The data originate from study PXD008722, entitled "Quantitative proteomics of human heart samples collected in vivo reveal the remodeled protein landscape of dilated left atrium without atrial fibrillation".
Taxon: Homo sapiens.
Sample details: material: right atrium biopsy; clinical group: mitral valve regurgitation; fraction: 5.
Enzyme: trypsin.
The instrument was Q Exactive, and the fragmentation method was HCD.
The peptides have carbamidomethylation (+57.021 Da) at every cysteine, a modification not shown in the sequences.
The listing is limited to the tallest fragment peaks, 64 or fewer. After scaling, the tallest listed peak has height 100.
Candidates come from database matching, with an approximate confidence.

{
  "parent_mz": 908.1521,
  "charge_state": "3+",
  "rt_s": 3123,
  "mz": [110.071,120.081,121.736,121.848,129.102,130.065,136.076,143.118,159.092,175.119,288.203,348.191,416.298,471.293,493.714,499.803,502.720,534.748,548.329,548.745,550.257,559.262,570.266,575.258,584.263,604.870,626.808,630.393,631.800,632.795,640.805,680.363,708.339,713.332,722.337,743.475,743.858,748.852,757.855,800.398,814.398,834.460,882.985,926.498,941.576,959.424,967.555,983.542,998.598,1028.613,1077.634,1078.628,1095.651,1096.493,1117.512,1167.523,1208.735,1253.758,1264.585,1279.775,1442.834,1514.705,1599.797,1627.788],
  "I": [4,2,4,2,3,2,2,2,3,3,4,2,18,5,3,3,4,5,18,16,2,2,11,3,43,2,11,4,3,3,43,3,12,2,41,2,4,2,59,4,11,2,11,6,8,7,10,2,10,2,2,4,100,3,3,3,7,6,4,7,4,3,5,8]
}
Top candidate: GLEDCRLDHALYALPGPTIVDLRK [0.99]
PTMs: only the fixed ones
Chemical formula: C120H196N34O36S
Calculated monoisotopic mass: 2721.4272 Da
Precursor error: +2.7 ppm
Intensity explained: 78%
Cleavages seen: 12 of 23
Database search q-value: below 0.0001
Source protein: Heat shock protein beta-3 (HSPB3, Q12988)
Taxon: Homo sapiens
Neutral mass: 2721.434 Da
Peak annotations: 110.07 immonium H; 129.10 y1-H2O; 136.08 immonium Y; 143.12 a2; 348.19 int(ALY); 416.30 y3; 471.29 y8²⁺; 499.80 y9²⁺; 548.33 y10²⁺; 548.75 b9²⁺; 575.26 b10-H2O²⁺; 584.26 b10²⁺; 604.87 y11²⁺; 630.39 y5; 631.80 b11-H2O²⁺; 640.81 b11²⁺; 713.33 b12-H2O²⁺; 722.34 b12²⁺; 743.48 y6; 748.85 b13-H2O²⁺; 757.86 b13²⁺; 814.40 b14²⁺; 941.58 y8; 959.42 b8; 998.60 y9; 1077.63 y10-H2O; 1078.63 y10-NH3; 1095.65 y10; 1096.49 b9; 1167.52 b10; 1208.74 y11; 1279.78 y12; 1442.83 y13; 1514.71 b13; 1599.80 a14; 1627.79 b14